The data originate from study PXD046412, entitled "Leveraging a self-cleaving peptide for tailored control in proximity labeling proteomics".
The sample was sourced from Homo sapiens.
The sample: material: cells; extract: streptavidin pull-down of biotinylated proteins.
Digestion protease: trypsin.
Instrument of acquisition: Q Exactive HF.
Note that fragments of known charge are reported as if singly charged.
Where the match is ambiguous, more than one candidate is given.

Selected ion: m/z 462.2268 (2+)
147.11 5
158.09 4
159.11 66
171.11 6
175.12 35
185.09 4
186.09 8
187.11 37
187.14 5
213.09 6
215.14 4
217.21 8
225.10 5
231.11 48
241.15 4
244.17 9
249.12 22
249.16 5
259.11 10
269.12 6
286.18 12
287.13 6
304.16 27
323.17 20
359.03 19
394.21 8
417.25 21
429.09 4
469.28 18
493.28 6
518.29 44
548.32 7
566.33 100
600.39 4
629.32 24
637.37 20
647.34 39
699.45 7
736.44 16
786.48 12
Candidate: EFETIER
Assignment confidence: 99%
Modifications: none
Elemental formula: C40H62N10O15
Calculated monoisotopic mass: 922.4396 Da
Precursor error: -0.6 ppm
Intensity explained: 33%
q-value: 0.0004
Order not fixed by the main ion series: E1-F2
Assigned peaks:
158.09  y1-17
175.12  y1
249.12  a2
259.11  b2-18
287.13  y2-17
304.16  y2
417.25  y3
518.29  y4
629.32  y5-18
647.34  y5